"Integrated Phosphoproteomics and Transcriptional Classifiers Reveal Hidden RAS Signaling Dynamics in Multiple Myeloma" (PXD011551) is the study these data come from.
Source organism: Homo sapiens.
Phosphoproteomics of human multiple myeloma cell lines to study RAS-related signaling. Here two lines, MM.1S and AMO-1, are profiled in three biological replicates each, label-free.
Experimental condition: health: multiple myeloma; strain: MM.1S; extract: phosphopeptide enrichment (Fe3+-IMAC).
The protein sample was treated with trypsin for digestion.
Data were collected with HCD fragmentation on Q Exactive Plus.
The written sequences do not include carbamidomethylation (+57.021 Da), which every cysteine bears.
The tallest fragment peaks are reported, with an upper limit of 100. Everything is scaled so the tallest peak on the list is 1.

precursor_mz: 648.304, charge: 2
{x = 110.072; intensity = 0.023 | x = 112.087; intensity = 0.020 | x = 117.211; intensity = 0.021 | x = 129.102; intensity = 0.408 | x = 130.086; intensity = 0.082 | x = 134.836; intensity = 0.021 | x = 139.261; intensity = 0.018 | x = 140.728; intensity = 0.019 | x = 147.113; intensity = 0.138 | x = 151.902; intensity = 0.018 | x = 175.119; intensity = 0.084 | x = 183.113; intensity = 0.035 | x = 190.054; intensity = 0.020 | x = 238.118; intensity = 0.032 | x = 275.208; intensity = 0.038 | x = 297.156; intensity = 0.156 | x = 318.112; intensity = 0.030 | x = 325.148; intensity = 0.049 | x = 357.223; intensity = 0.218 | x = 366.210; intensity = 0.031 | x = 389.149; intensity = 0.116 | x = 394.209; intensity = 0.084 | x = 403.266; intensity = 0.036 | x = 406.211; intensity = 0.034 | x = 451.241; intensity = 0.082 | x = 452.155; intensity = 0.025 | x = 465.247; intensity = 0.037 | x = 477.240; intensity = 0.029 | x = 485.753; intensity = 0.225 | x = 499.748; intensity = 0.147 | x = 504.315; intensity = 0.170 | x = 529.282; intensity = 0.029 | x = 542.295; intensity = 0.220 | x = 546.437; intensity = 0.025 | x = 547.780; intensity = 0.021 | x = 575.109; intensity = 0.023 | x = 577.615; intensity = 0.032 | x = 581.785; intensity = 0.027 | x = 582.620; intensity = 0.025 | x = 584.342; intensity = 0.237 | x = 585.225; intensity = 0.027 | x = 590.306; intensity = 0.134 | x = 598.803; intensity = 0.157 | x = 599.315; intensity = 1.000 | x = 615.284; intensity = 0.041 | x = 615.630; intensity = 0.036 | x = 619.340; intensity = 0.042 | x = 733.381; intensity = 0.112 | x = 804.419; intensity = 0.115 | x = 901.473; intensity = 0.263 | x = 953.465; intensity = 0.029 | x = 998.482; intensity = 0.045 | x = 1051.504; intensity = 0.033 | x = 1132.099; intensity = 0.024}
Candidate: GGLS[+79.9663]PANDTGAKK
Certainty: 0.99
Mods: phosphorylation on S4; Calculated mass: 1294.5918 Da; Matched intensity: 62%; Backbone bonds with an ion: 8 of 12; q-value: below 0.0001; From protein: Glycylpeptide N-tetradecanoyltransferase 1 (NMT1, P30419); Protein's organism: Homo sapiens
Identified fragments: 129.102 (y1-H2O), 130.086 (y1-NH3), 147.113 (y1), 275.208 (y2), 297.156 (b4-H3PO4), 394.209 (b5-H3PO4), 403.266 (y4), 451.241 (y9^2+), 465.247 (b6-H3PO4), 485.753 (y10-H3PO4^2+), 504.315 (y5), 542.295 (y11-H3PO4^2+), 599.315 (prec-H3PO4^2+), 619.340 (y6), 733.381 (y7), 804.419 (y8), 901.473 (y9)